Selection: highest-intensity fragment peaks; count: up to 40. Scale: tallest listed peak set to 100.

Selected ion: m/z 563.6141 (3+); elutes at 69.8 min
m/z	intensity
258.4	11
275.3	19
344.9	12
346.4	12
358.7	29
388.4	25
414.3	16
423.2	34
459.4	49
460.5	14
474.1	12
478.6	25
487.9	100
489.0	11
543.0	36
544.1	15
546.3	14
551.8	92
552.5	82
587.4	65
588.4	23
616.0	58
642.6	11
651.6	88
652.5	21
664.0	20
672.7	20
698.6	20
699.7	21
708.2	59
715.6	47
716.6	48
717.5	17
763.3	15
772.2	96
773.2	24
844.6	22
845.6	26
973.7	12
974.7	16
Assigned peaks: 587.4: y10++, 423.2: y7++ or b7++, 845.6: b7, 844.6: y7, 698.6: y6-H2O or b6-H2O, 973.7: y8 or b8, 258.4: b2
Plausible peptides:
#1 KEEEEAEKLEADIR (confidence 0.60)
#2 other (confidence 0.40)

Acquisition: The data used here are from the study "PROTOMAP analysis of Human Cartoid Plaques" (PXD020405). Source organism: Homo sapiens. Sample details: material: carotid atherosclerotic plaque tissue; clinical group: carotid atherosclerosis; method: SDS-PAGE in-gel tryptic digest, label-free LC-MS/MS; fraction: gel band 14. The protease used was trypsin. The peptide ions were fragmented by CID. Low-resolution MS/MS; allow 0.5 m/z on fragment masses.